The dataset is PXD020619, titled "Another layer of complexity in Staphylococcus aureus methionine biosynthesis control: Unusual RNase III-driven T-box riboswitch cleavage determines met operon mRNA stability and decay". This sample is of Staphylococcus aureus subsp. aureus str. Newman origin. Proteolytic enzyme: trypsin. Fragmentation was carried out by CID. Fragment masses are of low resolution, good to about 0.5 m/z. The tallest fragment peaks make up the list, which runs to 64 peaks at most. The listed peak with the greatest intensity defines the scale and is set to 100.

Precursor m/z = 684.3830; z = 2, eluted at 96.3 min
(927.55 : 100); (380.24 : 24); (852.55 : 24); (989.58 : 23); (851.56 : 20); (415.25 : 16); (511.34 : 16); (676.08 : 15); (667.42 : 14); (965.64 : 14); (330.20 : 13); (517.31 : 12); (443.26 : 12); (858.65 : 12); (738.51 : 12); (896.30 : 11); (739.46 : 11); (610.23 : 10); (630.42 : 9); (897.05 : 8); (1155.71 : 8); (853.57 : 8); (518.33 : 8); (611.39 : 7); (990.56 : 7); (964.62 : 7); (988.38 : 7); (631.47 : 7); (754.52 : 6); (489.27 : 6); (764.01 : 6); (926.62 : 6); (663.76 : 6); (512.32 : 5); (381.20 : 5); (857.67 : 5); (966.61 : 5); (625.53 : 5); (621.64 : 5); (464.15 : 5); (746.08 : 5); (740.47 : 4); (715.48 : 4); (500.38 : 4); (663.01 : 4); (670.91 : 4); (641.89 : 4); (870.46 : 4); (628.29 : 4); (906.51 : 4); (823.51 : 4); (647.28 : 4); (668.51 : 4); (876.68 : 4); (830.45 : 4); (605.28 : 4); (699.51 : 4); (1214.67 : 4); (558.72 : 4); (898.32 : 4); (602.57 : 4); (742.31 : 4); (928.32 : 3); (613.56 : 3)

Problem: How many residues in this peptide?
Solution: The peptide is 14 residues long.

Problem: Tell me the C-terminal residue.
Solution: Lysine, K.

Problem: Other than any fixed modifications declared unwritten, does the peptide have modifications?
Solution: Yes, it is modified: a heavy SILAC label on K14.

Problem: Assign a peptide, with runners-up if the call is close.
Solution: AAGGFIIQVMPGAK(+8.01)
Certainty: very high
Competing matches: none

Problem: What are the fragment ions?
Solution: [(380.24, "y4"), (511.34, "y5"), (610.23, "y6"), (738.51, "y7"), (851.56, "y8"), (964.62, "y9"), (517.31, "b6"), (630.42, "b7"), (857.67, "b9"), (489.27, "a6"), (381.20, "y4 isotope"), (512.32, "y5 isotope")]

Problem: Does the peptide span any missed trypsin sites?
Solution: It has none.

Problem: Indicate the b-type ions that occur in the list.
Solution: b6, b7 and b9.

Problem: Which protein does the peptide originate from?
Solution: 33 kDa chaperonin (hslO, A6QEG4), residues 173 to 186.